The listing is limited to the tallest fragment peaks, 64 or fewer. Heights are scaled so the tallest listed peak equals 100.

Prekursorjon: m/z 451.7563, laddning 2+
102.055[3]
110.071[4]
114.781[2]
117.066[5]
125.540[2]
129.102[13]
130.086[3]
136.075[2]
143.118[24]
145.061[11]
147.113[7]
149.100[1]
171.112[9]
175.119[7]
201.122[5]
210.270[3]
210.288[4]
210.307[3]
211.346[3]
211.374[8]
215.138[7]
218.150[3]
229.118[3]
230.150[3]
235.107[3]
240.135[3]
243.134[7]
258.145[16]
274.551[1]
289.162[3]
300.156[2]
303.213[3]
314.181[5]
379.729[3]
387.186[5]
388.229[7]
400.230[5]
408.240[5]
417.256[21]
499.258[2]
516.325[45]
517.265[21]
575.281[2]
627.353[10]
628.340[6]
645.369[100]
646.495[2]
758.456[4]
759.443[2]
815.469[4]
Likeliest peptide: SGIEVNRK
Confidence: 99%
Other contenders: -
Elemental formula: C37H67N13O13; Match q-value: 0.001; From protein: Large ribosomal subunit protein bL20 (rplT, P55873); Location: 86-93; Residues whose order the peaks leave open: none
Fragment annotation: 102.055 [immonium E] | 117.066 [a2] | 129.102 [y1-H2O] | 130.086 [y1-NH3] | 143.118 [int. GI-CO] | 145.061 [b2] | 147.113 [y1] | 171.112 [int. GI] | 201.122 [int. EV-CO] | 215.138 [int. IE-CO] | 229.118 [int. EV] | 230.150 [a3] | 240.135 [b3-H2O] | 243.134 [int. IE] | 258.145 [b3] | 300.156 [int. GIE] | 303.213 [y2] | 314.181 [y5-H2O++] | 379.729 [y6++] | 387.186 [b4] | 400.230 [y3-NH3] | 408.240 [y7++] | 417.256 [y3] | 499.258 [int. EVNR] | 516.325 [y4] | 627.353 [y5-H2O] | 628.340 [y5-NH3] | 645.369 [y5] | 758.456 [y6] | 815.469 [y7]

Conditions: In terms of species, the sample is from Bacillus subtilis subsp. subtilis str. 168. Sample details: strain: 168. Digestion of the proteins employed trypsin. Measured on Q Exactive.